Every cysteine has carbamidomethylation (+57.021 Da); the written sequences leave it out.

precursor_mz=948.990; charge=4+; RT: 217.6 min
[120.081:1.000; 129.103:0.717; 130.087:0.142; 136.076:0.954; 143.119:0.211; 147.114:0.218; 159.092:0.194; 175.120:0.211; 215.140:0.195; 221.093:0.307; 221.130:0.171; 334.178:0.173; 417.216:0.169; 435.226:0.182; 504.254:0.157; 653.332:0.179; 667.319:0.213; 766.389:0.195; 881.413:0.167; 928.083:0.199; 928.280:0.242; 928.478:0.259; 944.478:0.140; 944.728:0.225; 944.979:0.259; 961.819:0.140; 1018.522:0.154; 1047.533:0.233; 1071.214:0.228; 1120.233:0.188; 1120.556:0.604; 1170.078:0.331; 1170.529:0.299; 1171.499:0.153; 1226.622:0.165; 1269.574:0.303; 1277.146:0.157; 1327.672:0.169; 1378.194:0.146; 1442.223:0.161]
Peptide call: YGLTFASGLGATTTLVALLNHGDHIVSSDDVYGGTNR [very strong, 99%]
PTMs: none
Calculated monoisotopic mass: 3791.8755 Da
Bonds covered: 18 of 36
Protein: cystathionine gamma-lyase (692801, Q2F6B7)
Protein positions: 78-114
Precursor neutral mass: 3791.931 Da
Residues whose order the peaks leave open: Y1-G2, G8-L9, G10-A11, V16-I25, V26-D29, G33-N36
Assignments: F immonium at 120.081; Y immonium at 136.076; y1 at 175.120; internal LT at 215.140; b2 at 221.093; b3 at 334.178; b4-H2O at 417.216; b4 at 435.226; y5 at 504.254; b6 at 653.332; y6 at 667.319; y7 at 766.389; y8 at 881.413; parent-H2O^4+ at 944.478; parent-NH3^4+ at 944.728; parent-NH3^4+ 13C at 944.979; y28^3+ at 961.819; y30^3+ at 1018.522; y31^3+ at 1047.533; y32^3+ at 1071.214; y33^3+ at 1120.233; y22^2+ at 1170.078; y23^2+ at 1226.622; y12 at 1269.574; y24^2+ at 1277.146; y25^2+ at 1327.672; y26^2+ at 1378.194; y28^2+ at 1442.223

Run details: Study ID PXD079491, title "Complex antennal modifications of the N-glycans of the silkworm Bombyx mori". Species of origin: Bombyx mori. Experimental condition: extract: HILIC glycopeptide enrichment, trypsin in-solution digest. The proteins had been digested by trypsin. Note that the data were acquired on Q Exactive HF with HCD fragmentation.